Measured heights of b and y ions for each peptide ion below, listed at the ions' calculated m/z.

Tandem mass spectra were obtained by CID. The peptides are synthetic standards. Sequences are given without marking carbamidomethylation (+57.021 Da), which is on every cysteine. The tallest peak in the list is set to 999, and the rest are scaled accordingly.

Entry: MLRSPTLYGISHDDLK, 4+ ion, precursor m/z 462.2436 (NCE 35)
147.113,35 "y1";
188.116,2 "y3^2+";
201.120,68 "b3^2+";
245.132,56 "b2";
260.197,370 "y2";
276.480,45 "y7^3+";
293.163,32 "b5^2+";
314.158,45 "y5^2+";
343.686,112 "b6^2+";
349.842,145 "y9^3+";
357.674,98 "y6^2+";
375.224,53 "y3";
387.536,218 "y10^3+";
400.228,115 "b7^2+";
401.233,50 "b3";
414.217,201 "y7^2+";
421.219,53 "y11^3+";
442.727,326 "y8^2+";
452.908,972 "b12^3+";
453.570,669 "y12^3+";
481.760,117 "b8^2+";
482.581,89 "y13^3+";
488.265,33 "b4";
490.251,43 "y4";
510.271,167 "b9^2+";
524.259,999 "y9^2+";
529.593,401 "b14^3+";
534.614,305 "y14^3+";
566.813,254 "b10^2+";
567.287,59 "b15^3+";
572.309,761 "y15^3+";
580.801,228 "y10^2+";
585.318,51 "b5";
610.329,128 "b11^2+";
627.310,150 "y5";
631.325,24 "y11^2+";
679.851,22 "y12^2+";
686.365,70 "b6";
714.342,38 "y6";
723.367,77 "y13^2+";
736.372,20 "b13^2+";
793.885,30 "b14^2+";
799.449,74 "b7";
801.418,8 "y14^2+";
827.426,19 "y7";
850.427,5 "b15^2+";
884.447,12 "y8";
1019.534,4 "b9";
1132.618,1 "b10"

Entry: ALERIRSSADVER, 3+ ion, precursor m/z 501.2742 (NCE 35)
175.119,133 "y1";
185.128,25 "b2";
202.119,2 "y3^2+";
259.632,1 "y4^2+";
295.151,2 "y5^2+";
304.162,15 "y2";
314.171,5 "b3";
338.667,2 "y6^2+";
370.232,145 "b6^2+";
382.183,6 "y7^2+";
403.230,394 "y3";
413.748,35 "b7^2+";
457.264,20 "b8^2+";
460.233,33 "y8^2+";
470.272,35 "b4";
492.783,22 "b9^2+";
516.775,89 "y9^2+";
518.257,67 "y4";
550.296,999 "b10^2+";
583.356,15 "b5";
589.294,57 "y5";
594.826,6 "y10^2+";
599.831,188 "b11^2+";
659.347,17 "y11^2+";
664.352,429 "b12^2+";
676.326,51 "y6";
715.889,3 "y12^2+";
739.457,3 "b6";
763.358,91 "y7";
826.489,4 "b7";
913.521,1 "b8";
919.459,1 "y8";
984.559,1 "b9";
1032.543,1 "y9";
1099.585,1 "b10";
1198.654,1 "b11"

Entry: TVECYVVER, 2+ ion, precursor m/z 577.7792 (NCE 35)
175.119,24 "y1";
201.123,168 "b2";
304.162,180 "y2";
330.166,46 "b3";
333.184,11 "y5^2+";
403.230,286 "y3";
413.200,14 "y6^2+";
477.721,426 "y7^2+";
490.197,59 "b4";
502.298,111 "y4";
527.255,31 "y8^2+";
653.260,37 "b5";
665.362,153 "y5";
752.328,75 "b6";
825.392,275 "y6";
851.397,47 "b7";
954.435,999 "y7";
980.439,34 "b8";
1053.503,5 "y8"

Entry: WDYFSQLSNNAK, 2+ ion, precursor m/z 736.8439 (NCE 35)
218.150,24 "y2";
302.114,204 "b2";
332.193,69 "y3";
431.225,10 "y8^2+";
446.236,223 "y4";
465.177,284 "b3";
504.759,9 "y9^2+";
533.268,788 "y5";
586.291,124 "y10^2+";
612.245,190 "b4";
646.352,515 "y6";
699.277,111 "b5";
774.410,281 "y7";
827.336,172 "b6";
861.442,999 "y8";
940.420,345 "b7";
1008.511,608 "y9";
1027.452,103 "b8";
1141.495,38 "b9";
1171.574,433 "y10";
1255.538,38 "b10";
1286.601,70 "y11";
1326.575,66 "b11"

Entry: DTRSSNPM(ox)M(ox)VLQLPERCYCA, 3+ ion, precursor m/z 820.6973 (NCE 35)
250.086,39 "y2";
274.127,11 "b5^2+";
331.149,4 "b6^2+";
365.144,64 "y5^2+";
373.183,40 "b3";
413.149,22 "y3";
453.193,58 "b8^2+";
460.215,16 "b4";
478.192,103 "y7^2+";
526.710,64 "b9^2+";
534.734,103 "y8^2+";
547.247,28 "b5";
573.180,34 "y4";
576.245,161 "b10^2+";
598.763,79 "y9^2+";
655.305,127 "y10^2+";
661.290,139 "b6";
696.816,259 "b12^2+";
729.281,77 "y5";
753.358,999 "b13^2+";
758.343,150 "b7";
778.357,177 "y12^2+";
801.884,151 "b14^2+";
858.323,42 "y6";
866.406,83 "b15^2+";
905.378,29 "b8";
944.456,148 "b16^2+";
955.376,437 "y7";
957.422,127 "y15^2+";
1000.938,48 "y16^2+";
1024.472,79 "b17^2+";
1044.454,46 "y17^2+";
1052.414,38 "b9";
1068.460,164 "y8";
1106.003,521 "b18^2+";
1122.505,34 "y18^2+";
1151.482,34 "b10";
1196.519,73 "y9";
1264.566,24 "b11";
1309.603,39 "y10";
1392.625,15 "b12";
1408.671,10 "y11";
1505.709,43 "b13";
1555.707,6 "y12"

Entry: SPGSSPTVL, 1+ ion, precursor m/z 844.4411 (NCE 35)
242.114,7 "b3";
329.146,25 "b4";
332.218,9 "y3";
416.178,127 "b5";
429.271,497 "y4";
513.230,14 "b6";
516.303,104 "y5";
603.335,14 "y6";
614.278,119 "b7";
660.356,151 "y7";
713.346,999 "b8";
757.409,73 "y8"

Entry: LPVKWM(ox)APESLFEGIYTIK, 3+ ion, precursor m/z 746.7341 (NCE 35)
211.144,1 "b2";
260.197,12 "y2";
310.213,42 "b3";
319.200,2 "y5^2+";
361.245,72 "y3";
386.215,3 "b6^2+";
412.232,4 "y7^2+";
421.733,28 "b7^2+";
438.307,43 "b4";
470.260,36 "b8^2+";
485.766,97 "y8^2+";
524.308,226 "y4";
534.781,174 "b9^2+";
542.308,54 "y9^2+";
578.297,174 "b10^2+";
585.824,31 "y10^2+";
624.387,38 "b5";
634.839,587 "b11^2+";
637.392,136 "y5";
650.345,32 "y11^2+";
694.413,867 "y6";
698.872,626 "y12^2+";
708.373,215 "b12^2+";
734.390,225 "y13^2+";
771.422,154 "b6";
772.895,396 "b13^2+";
801.405,143 "b14^2+";
823.456,662 "y7";
842.459,310 "b7";
857.947,249 "b15^2+";
900.948,46 "y15^2+";
939.479,147 "b16^2+";
939.512,147 "b8";
964.995,96 "y16^2+";
970.524,999 "y8";
990.003,53 "b17^2+";
1046.545,117 "b18^2+";
1063.056,48 "y18^2+";
1068.555,69 "b9";
1083.609,111 "y9";
1155.587,47 "b10";
1170.641,136 "y10";
1268.671,73 "b11";
1299.683,26 "y11";
1396.736,42 "y12";
1467.773,4 "y13";
1544.782,2 "b13";
1614.808,1 "y14"

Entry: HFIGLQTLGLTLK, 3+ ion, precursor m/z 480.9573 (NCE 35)
143.071,2 "b2^2+";
147.113,63 "y1";
181.126,6 "y3^2+";
228.124,9 "b4^2+";
260.197,28 "y2";
266.179,4 "y5^2+";
284.666,63 "b5^2+";
285.135,63 "b2";
322.721,70 "y6^2+";
348.695,212 "b6^2+";
361.245,54 "y3";
373.245,115 "y7^2+";
398.219,20 "b3";
399.219,249 "b7^2+";
437.274,171 "y8^2+";
455.761,505 "b8^2+";
474.329,121 "y4";
493.816,9 "y9^2+";
522.327,5 "y10^2+";
531.350,999 "y5";
540.814,39 "b10^2+";
568.324,236 "b5";
578.869,8 "y11^2+";
591.338,53 "b11^2+";
644.434,174 "y6";
647.880,38 "b12^2+";
652.403,7 "y12^2+";
696.383,96 "b6";
745.482,255 "y7";
797.430,122 "b7";
873.540,7 "y8";
967.536,6 "b9"

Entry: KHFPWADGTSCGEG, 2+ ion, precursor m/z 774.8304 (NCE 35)
262.103,5 "y3";
266.161,56 "b2";
413.230,244 "b3";
422.134,53 "y4";
441.716,2 "b7^2+";
470.227,26 "b8^2+";
509.166,57 "y5";
510.282,16 "b4";
564.267,11 "b10^2+";
610.214,22 "y6";
644.282,145 "b11^2+";
667.235,161 "y7";
672.793,120 "b12^2+";
696.362,121 "b5";
710.783,32 "y13^2+";
737.314,999 "b13^2+";
767.399,78 "b6";
782.262,17 "y8";
853.299,112 "y9";
882.426,372 "b7";
939.447,39 "b8";
1039.379,31 "y10";
1040.495,122 "b9";
1127.527,86 "b10";
1136.431,521 "y11";
1283.500,180 "y12";
1287.557,29 "b11";
1344.579,13 "b12";
1420.559,18 "y13"

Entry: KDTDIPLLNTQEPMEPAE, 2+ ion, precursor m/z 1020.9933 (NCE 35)
316.150,183 "y3";
345.177,14 "b3";
445.193,52 "y4";
460.204,58 "b4";
556.303,24 "b10^2+";
573.288,589 "b5";
576.233,14 "y5";
620.333,20 "b11^2+";
670.341,26 "b6";
673.286,588 "y6";
684.854,25 "b12^2+";
733.380,33 "b13^2+";
783.425,193 "b7";
802.329,171 "y7";
863.422,108 "b15^2+";
896.509,477 "b8";
911.948,35 "b16^2+";
930.387,103 "y8";
947.467,471 "b17^2+";
1010.552,123 "b9";
1031.435,46 "y9";
1111.599,85 "b10";
1145.478,311 "y10";
1239.658,197 "b11";
1258.562,147 "y11";
1368.701,716 "b12";
1371.646,28 "y12";
1465.753,14 "b13";
1468.699,999 "y13";
1581.783,40 "y14";
1596.794,90 "b14";
1696.810,10 "y15";
1725.836,634 "b15";
1797.858,15 "y16";
1893.926,4 "b17";
1912.884,4 "y17"

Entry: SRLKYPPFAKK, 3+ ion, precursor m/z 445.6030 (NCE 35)
138.108,1 "y2^2+";
147.113,101 "y1";
173.626,3 "y3^2+";
179.116,1 "b3^2+";
243.163,26 "b4^2+";
244.140,67 "b2";
247.160,18 "y4^2+";
275.208,27 "y2";
295.687,58 "y5^2+";
324.695,384 "b5^2+";
344.213,999 "y6^2+";
346.245,36 "y3";
357.224,58 "b3";
373.221,964 "b6^2+";
421.748,173 "b7^2+";
425.745,243 "y7^2+";
485.319,443 "b4";
489.792,3 "y8^2+";
493.313,106 "y4";
495.282,138 "b8^2+";
530.801,249 "b9^2+";
546.334,280 "y9^2+";
590.366,650 "y5";
594.848,964 "b10^2+";
648.383,747 "b5";
687.419,294 "y6";
745.436,22 "b6";
842.488,1 "b7";
850.482,23 "y7";
989.557,22 "b8";
1060.594,20 "b9";
1091.661,1 "y9"

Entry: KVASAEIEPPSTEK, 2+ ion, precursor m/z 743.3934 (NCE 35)
228.171,16 "b2";
276.155,20 "y2";
299.208,27 "b3";
350.205,17 "b7^2+";
377.203,33 "y3";
386.240,34 "b4";
394.195,178 "y7^2+";
457.277,85 "b5";
463.253,208 "b9^2+";
464.235,64 "y4";
511.779,16 "b10^2+";
515.259,21 "y9^2+";
550.777,8 "y10^2+";
555.295,22 "b11^2+";
561.288,80 "y5";
586.320,127 "b6";
594.293,62 "y11^2+";
605.819,39 "b12^2+";
658.341,999 "y6";
670.341,82 "b13^2+";
679.346,197 "y13^2+";
699.404,397 "b7";
787.383,181 "y7";
828.446,541 "b8";
900.467,182 "y8";
925.499,27 "b9";
1022.552,67 "b10";
1029.510,190 "y9";
1100.547,92 "y10";
1109.584,35 "b11";
1187.579,133 "y11";
1210.631,57 "b12";
1258.616,244 "y12";
1339.674,69 "b13";
1357.685,91 "y13"